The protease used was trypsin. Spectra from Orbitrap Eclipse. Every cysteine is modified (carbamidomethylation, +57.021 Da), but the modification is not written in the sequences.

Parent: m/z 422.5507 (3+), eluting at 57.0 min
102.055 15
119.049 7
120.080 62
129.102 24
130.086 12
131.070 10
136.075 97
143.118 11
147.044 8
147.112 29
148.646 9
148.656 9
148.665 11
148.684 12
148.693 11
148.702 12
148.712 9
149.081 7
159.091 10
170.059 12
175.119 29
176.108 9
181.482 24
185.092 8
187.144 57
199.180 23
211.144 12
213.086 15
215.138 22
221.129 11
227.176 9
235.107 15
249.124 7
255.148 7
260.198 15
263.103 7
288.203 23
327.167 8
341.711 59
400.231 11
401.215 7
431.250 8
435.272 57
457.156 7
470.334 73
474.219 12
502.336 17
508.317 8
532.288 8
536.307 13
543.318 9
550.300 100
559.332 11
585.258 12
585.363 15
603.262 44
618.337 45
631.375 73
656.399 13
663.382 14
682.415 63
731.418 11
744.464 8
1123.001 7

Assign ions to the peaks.
y(1) 175.119, y(2) 288.203, y(3) 435.272, y(4) 550.300, y(5) 663.382, b(4) 474.219, b(5) 603.262, y(4)-H2O 532.288, b(3)-H2O 327.167, b(5)-H2O 585.258, E immonium 102.055, F immonium 120.080

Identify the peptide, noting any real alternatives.
KSEEEIDFLR
Posterior probability: 0.99

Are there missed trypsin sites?
Yes: after K1 (1 in all).